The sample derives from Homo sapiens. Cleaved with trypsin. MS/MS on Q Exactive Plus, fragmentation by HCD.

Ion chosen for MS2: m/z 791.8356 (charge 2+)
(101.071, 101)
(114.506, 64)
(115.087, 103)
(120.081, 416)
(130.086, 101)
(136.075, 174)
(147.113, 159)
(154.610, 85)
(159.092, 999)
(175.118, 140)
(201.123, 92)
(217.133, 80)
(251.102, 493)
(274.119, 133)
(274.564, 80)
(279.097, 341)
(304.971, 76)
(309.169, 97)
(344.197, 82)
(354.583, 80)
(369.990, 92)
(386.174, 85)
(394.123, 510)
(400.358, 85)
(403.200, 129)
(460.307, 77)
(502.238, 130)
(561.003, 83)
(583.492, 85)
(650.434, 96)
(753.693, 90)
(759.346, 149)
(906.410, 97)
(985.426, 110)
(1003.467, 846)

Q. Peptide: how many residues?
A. It contains 12 residues.

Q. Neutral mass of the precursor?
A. (m/z − 1.00728) × 2 = 1581.657 Da.

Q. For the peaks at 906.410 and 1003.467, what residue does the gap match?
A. A difference of 97.057 is observed; it matches proline (P), residue mass 97.053.

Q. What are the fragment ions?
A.
147.113 → y1 +K
759.346 → y6
906.410 → y7 +F
1003.467 → y8 +P
502.238 → y8(2+)
279.097 → b2 +DY
394.123 → b3 +D
130.086 → y1-NH3
251.102 → a2
120.081 → immonium F
136.075 → immonium Y
159.092 → immonium W

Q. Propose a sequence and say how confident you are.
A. DYDWPFGTFFC[Carbamidomethyl]K (confident)

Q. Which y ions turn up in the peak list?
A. y1, y6, y7 and y8.